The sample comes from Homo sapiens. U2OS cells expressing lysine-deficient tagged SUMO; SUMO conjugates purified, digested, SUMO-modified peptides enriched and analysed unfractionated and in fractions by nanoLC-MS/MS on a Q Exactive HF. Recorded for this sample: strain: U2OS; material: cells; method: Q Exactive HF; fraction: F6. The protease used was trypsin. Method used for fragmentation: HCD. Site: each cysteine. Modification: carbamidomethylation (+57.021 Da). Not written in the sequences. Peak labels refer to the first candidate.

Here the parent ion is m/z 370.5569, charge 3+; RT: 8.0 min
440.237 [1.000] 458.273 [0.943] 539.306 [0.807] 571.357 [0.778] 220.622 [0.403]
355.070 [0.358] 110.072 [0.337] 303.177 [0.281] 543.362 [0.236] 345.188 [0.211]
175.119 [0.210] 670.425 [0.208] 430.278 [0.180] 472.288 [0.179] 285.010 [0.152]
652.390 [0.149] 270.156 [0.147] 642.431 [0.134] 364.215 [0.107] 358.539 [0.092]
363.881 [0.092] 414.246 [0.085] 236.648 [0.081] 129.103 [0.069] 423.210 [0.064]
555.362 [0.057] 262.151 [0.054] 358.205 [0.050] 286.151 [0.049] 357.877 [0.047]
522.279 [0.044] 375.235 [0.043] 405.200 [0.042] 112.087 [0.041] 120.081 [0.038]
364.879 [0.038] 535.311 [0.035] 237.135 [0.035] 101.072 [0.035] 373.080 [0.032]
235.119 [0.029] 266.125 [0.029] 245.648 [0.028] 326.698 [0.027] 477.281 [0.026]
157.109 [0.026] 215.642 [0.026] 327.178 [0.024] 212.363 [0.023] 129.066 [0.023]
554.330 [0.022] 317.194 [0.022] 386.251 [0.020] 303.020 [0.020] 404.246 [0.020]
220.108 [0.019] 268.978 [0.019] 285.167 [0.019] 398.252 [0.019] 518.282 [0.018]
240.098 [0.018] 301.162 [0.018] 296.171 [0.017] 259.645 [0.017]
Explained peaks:
175.119: y(1)
303.177: y(2)
440.237: y(3)
220.622: y(3)²⁺
539.306: y(4)
270.156: y(4)²⁺
652.390: y(5)
326.698: y(5)²⁺
477.281: y(8)²⁺
345.188: b(3)
458.273: b(4)
571.357: b(5)
670.425: b(6)
404.246: b(7)²⁺
157.109: y(1)-H2O
285.167: y(2)-H2O
286.151: y(2)-NH3
423.210: y(3)-NH3
522.279: y(4)-NH3
327.178: b(3)-H2O
554.330: b(5)-NH3
317.194: a(3)
430.278: a(4)
543.362: a(5)
642.431: a(6)
364.879: precursor-NH3³⁺
237.135: VH internal
266.125: HQ internal
101.072: imm Q
110.072: imm H
112.087: imm R-NH3
Putative IDs:
1. RSTLIVHQR: 99%
Formula: C47H84N18O13; Theoretical neutral mass: 1108.6465 Da; Stretches of unproven order: S2-T3